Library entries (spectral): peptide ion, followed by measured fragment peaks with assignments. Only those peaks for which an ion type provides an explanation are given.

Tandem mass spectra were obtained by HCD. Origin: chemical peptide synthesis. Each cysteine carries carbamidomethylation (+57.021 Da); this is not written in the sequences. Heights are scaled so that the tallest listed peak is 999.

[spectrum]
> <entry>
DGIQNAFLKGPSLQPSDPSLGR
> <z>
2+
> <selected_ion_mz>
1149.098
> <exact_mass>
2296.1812
529.309 <999> = y5
582.253 <17> = b6-NH3
599.277 <55> = b6
729.320 <46> = b7-NH3
746.349 <69> = b7
776.429 <17> = y15++
828.421 <141> = y8
842.405 <48> = b8-NH3
859.429 <94> = b8
885.478 <19> = y17++
885.986 <23> = y17++ isotope
942.505 <34> = y18++
956.480 <41> = y9
987.526 <51> = b9
998.016 <20> = y19-NH3++
1006.532 <35> = y19++
1044.548 <93> = b10
1091.583 <348> = y21++
1140.099 <141> = parent-H2O++
1140.591 <301> = parent-NH3++
1253.648 <90> = y12
1310.669 <326> = y13
1341.713 <19> = b13
1438.768 <99> = y14
1469.777 <72> = b14
1551.858 <53> = y15
1653.870 <26> = b16
1698.928 <21> = y16
1751.857 <18> = b17-NH3
1768.885 <495> = b17
Probability: 0.99